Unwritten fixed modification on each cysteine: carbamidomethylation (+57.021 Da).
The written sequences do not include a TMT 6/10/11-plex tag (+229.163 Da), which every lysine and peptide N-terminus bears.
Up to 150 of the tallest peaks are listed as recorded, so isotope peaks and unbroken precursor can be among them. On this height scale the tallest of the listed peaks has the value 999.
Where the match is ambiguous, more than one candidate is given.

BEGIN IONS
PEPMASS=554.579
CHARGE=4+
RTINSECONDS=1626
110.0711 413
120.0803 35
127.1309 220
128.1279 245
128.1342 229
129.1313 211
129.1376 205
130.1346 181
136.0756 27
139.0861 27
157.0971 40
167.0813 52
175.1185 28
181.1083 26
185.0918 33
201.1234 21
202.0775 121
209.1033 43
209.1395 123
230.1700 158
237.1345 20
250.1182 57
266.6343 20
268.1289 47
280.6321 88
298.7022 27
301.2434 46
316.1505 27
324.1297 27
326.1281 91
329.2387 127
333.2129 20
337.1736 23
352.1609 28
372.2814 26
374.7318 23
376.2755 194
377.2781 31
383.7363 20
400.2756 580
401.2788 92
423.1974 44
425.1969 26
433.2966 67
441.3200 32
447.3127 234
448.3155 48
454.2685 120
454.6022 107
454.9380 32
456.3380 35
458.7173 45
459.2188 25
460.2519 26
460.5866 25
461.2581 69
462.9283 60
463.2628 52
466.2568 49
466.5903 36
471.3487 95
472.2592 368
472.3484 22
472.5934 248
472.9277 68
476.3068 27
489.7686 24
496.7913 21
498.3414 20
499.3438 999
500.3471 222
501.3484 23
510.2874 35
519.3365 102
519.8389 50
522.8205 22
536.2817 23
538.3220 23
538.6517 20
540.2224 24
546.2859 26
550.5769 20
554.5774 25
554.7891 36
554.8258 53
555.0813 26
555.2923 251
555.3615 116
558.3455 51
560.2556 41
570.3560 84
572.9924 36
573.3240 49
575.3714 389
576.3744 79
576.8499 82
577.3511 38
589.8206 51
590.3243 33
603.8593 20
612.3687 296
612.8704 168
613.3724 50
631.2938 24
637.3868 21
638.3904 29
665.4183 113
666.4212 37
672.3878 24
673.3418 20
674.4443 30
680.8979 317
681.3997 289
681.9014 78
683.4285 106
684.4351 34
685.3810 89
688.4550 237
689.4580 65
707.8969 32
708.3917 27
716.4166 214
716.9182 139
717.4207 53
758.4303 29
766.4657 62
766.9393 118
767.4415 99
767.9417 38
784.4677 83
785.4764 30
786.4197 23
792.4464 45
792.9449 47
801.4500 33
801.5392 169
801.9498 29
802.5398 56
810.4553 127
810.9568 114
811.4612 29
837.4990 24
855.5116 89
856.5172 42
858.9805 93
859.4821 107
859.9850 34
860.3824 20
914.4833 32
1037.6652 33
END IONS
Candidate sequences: {"VAVPSTAHADHLIQAKV": "99%"}
Formula: C94[13C]8H169N25[15N]2O27
Calculated mass: 2214.2890 Da
Intensity explained: 62%
Cleavages seen: 11 of 16
Neutral mass: 2214.287 Da
Cleavage: one end was not made by the enzyme
Order not fixed by the main ion series: H11-I13, Q14-V17
Explained peaks: 499.3438 -> b3+, 400.2756 -> b2+, 110.0711 -> imm(H), 680.8979 -> y10++, 612.3687 -> y9++, 681.3997 -> y10++ isotope, 128.1279 -> reporter, 128.1342 -> reporter, 500.3471 -> b3+ isotope, 127.1309 -> reporter, 716.4166 -> y11++, 129.1313 -> reporter, 129.1376 -> reporter, 130.1346 -> reporter, 612.8704 -> y9++ isotope, 230.1700 -> cleaved tag, 716.9182 -> y11++ isotope, 810.4553 -> y13++, 329.2387 -> b1+, 454.2685 -> y10+++, 766.9393 -> y12++, 810.9568 -> y13++ isotope, 665.4183 -> b5-H2O+, 859.4821 -> y14++ isotope, 454.6022 -> y10+++ isotope, 683.4285 -> b5+, 519.3365 -> y7++, 767.4415 -> y12++ isotope, 471.3487 -> a3+, 858.9805 -> y14++, 401.2788 -> b2+ isotope, 855.5116 -> b7+, 576.8499 -> y8++, 681.9014 -> y10++ 2nd isotope, 766.4657 -> b6-H2O+, 554.8258 -> prec++++ isotope, 717.4207 -> y11++ 2nd isotope, 167.0813 -> internal-PS-H2O, 589.8206 -> b10++, 519.8389 -> y7++ isotope, 613.3724 -> y9++ 2nd isotope, 573.3240 -> y14+++ isotope, 301.2434 -> a1+, 209.1033 -> internal-AH, 856.5172 -> b7+ isotope, 157.0971 -> internal-PS-CO, 767.9417 -> y12++ 2nd isotope, 577.3511 -> y8++ isotope, 666.4212 -> b5-H2O+ isotope, 572.9924 -> y14+++, 684.4351 -> b5+ isotope, 859.9850 -> y14++ 2nd isotope, 590.3243 -> b10++ isotope, 1037.6652 -> y7+, 801.4500 -> y13-H2O++, 185.0918 -> internal-PS, 707.8969 -> y11-NH3++, 454.9380 -> y10+++ 2nd isotope, 674.4443 -> y4+, 801.9498 -> y13-H2O++ isotope, 758.4303 -> y12-NH3++, 811.4612 -> y13++ 2nd isotope, 324.1297 -> internal-HAD, 181.1083 -> internal-AH-CO, 372.2814 -> a2+, 555.0813 -> prec++++ 2nd isotope, 554.5774 -> prec++++, 837.4990 -> b7-H2O+, 672.3878 -> y10-NH3++, 501.3484 -> b3+ 2nd isotope, 472.3484 -> a3+ isotope, 496.7913 -> b8++, 603.8593 -> y9-NH3++

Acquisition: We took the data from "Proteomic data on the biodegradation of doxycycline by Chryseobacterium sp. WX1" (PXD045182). The sample was sourced from Chryseobacterium sp. P567. Sample details: strain: WX1; material: cells; time: 24 h; medium: doxycycline degradation medium. Enzymatic digestion was performed using trypsin. How were the spectra acquired? On Orbitrap Exploris 480, using HCD.